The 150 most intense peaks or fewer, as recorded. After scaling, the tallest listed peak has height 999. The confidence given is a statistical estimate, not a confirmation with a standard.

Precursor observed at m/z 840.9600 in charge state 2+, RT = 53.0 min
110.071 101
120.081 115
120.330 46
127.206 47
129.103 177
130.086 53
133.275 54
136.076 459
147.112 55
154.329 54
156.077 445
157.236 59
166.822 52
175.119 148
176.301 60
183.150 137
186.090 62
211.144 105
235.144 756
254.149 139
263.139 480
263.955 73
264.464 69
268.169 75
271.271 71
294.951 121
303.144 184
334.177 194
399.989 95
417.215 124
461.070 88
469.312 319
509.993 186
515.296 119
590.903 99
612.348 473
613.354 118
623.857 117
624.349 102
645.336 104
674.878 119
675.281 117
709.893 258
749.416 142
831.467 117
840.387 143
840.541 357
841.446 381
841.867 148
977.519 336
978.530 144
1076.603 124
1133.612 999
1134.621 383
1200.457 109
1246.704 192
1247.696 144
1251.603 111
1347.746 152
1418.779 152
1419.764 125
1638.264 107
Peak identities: 156.077 y1 +H, 303.144 y2 +F, 515.296 y4 +LV, 612.348 y5 +P, 749.416 y6 +H, 977.519 y8 +EV, 1076.603 y9 +V, 1133.612 y10 +G, 1246.704 y11 +L, 623.857 y11++, 1347.746 y12 +T, 1418.779 y13 +A, 709.893 y13++, 263.139 b2 +YV, 334.177 b3 +A, 417.215 b4-H2O, 235.144 a2, 183.150 int PL-CO, 211.144 int PL, 110.071 immonium H, 120.081 immonium F, 136.076 immonium Y, 613.354 y5 iso1, 978.530 y8 iso1, 1134.621 y10 iso1
Suggested sequence: YVATLGVEVHPLVFH
Probability correct: 99%
Next best: none
Modifications: none; Elemental formula: C81H121N19O20; Calculated monoisotopic mass: 1679.9035 Da; Error: +1.1 ppm; Intensity explained: 61%; Bond coverage: 11 of 14; Source protein: GTP-binding nuclear protein Ran (RAN, P62826); Position in protein: 39-53; Organism: Homo sapiens; Residues the ladder does not order: Y1-V2, E8-V9, L12-V13

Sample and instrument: This one is from Homo sapiens. The method of fragmentation was HCD.